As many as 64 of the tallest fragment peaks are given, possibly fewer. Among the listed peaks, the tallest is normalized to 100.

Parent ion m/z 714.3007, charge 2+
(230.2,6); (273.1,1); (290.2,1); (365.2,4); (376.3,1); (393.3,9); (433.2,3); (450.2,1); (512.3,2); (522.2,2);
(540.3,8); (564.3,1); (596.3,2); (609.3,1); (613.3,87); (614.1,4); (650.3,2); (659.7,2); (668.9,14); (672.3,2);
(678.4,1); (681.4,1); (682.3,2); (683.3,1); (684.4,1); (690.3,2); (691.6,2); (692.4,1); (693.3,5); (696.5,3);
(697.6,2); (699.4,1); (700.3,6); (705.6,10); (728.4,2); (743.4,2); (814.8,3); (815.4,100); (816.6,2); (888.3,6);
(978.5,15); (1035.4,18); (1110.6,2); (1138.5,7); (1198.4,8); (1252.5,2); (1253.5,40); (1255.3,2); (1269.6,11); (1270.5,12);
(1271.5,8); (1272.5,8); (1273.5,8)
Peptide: (+229.16)-YFC(+57.02)DYC(+57.02)DR
Probability correct: 99%
Modifications: a TMT 6/10/11-plex tag on the N-terminus, carbamidomethylation on C3 and carbamidomethylation on C6
Formula: C59[13C]4H87N14[15N]O19S2
Monoisotopic mass: 1426.5849 Da
Precursor mass error: +1.4 ppm
Source protein: Zinc finger matrin-type protein 5 (ZMAT5, Q9UDW3)
Residues: 5-12
Observed mass: 1426.587 Da
Residues the ladder does not order: none
Fragment ions:
815.4: b4
613.3: y4
1253.5: b7
1035.4: y7
978.5: b5
705.6: precursor-H2O 2+
393.3: b1
540.3: b2
1138.5: b6
888.3: y6
700.3: b3
365.2: a1
433.2: y3-NH3
682.3: b3-H2O
728.4: y5
596.3: y4-NH3
816.6: b4 isotope
450.2: y3
683.3: b3-H2O isotope
290.2: y2

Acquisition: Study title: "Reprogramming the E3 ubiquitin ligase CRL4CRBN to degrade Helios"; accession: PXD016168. The biological material was derived from Homo sapiens. The sample: run type: fraction series; strain: Jurkat; material: cells; health: T-cell acute lymphoblastic leukemia cell line; time: 4 hours; tmt channels: vehicle (DMSO) x3, ALV1 1 µM, ALV2 1 µM; fraction: 9. The enzyme used for digestion was trypsin. Instrument used: Orbitrap Fusion Lumos. Fragmentation used: CID. Fragments were measured at unit resolution, so match them within 0.5 m/z.